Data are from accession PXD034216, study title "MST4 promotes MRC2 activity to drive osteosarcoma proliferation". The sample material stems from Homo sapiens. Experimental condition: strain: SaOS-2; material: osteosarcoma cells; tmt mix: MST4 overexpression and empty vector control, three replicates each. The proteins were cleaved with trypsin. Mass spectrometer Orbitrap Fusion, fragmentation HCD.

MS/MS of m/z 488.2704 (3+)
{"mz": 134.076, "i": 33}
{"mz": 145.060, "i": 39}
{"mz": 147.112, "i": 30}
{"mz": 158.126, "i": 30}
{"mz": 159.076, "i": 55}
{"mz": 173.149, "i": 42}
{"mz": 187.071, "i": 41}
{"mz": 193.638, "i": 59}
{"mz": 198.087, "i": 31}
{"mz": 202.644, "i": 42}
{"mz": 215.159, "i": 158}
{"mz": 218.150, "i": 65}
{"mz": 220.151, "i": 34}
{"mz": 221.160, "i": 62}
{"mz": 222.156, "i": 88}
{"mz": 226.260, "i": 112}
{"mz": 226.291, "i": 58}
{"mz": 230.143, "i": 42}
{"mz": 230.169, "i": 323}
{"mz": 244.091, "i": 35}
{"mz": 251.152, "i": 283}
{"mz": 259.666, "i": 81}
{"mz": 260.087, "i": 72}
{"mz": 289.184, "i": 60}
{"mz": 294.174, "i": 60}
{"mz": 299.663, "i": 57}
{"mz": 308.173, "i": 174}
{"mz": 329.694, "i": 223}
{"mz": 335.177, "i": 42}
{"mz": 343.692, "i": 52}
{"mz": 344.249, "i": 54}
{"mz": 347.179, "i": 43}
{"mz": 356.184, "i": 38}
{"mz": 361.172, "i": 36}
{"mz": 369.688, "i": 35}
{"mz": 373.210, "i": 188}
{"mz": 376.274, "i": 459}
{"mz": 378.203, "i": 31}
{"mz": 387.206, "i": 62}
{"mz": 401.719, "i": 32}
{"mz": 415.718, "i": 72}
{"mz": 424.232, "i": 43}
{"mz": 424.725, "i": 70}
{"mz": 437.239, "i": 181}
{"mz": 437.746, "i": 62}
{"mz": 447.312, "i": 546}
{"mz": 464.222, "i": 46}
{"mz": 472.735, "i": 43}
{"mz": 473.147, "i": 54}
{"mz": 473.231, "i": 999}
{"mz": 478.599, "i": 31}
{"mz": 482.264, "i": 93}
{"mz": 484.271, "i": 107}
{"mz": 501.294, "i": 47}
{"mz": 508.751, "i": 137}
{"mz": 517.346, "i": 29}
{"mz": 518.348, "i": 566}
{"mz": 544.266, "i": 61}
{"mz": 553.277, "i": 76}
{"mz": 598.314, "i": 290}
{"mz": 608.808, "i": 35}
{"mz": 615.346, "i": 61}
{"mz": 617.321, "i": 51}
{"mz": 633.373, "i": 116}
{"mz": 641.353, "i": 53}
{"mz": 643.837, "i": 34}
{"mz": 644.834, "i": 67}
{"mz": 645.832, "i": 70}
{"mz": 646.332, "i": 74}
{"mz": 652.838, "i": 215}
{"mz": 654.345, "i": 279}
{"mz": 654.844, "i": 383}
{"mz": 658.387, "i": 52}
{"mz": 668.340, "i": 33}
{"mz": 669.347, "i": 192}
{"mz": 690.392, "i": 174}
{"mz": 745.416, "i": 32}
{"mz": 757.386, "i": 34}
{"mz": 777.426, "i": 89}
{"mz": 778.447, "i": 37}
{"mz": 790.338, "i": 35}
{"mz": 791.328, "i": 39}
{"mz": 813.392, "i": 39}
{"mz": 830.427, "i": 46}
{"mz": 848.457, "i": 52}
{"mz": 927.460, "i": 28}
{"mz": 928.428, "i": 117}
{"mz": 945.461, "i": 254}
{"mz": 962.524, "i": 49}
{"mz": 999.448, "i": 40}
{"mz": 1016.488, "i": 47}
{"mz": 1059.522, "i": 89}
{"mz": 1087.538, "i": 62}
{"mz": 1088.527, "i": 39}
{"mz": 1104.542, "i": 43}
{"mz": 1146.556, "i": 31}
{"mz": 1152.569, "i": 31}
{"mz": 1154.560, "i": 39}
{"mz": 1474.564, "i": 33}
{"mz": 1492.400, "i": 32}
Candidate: [TMT6plex]-RDNASGDAAK[TMT6plex]
Match confidence: near certain, 99%
Elemental formula: C54[13C]8H105N17[15N]2O21; Calculated mass: 1461.7941 Da; Backbone bonds with an ion: 9 of 9; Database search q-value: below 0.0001; Protein match: Egl nine homolog 1 (EGLN1, Q9GZT9); Residues: 100-109; Organism: Homo sapiens; Stretches of unproven order: none
Ion assignments:
145.060 → internal-SG
159.076 → internal-AS
187.071 → internal-DA
193.638 → b1++
230.169 → cleaved tag
244.091 → internal-GDA
251.152 → b2++
260.087 → internal-SGD
299.663 → b3-NH3++
308.173 → b3++
335.177 → b4-NH3++
343.692 → b4++
376.274 → y1
378.203 → b5-H2O++
387.206 → b5++
415.718 → b6++
447.312 → y2
464.222 → b7-H2O++
473.231 → b7++
482.264 → precursor-H2O+++
484.271 → b2-NH3
501.294 → b2
508.751 → b8++
518.348 → y3
544.266 → b9++
598.314 → b3-NH3
615.346 → b3
633.373 → y4
669.347 → b4-NH3
690.392 → y5
777.426 → y6
813.392 → b6-NH3
830.427 → b6
848.457 → y7
927.460 → b7-H2O
928.428 → b7-NH3
945.461 → b7
1016.488 → b8
1059.522 → y9-H2O
1087.538 → b9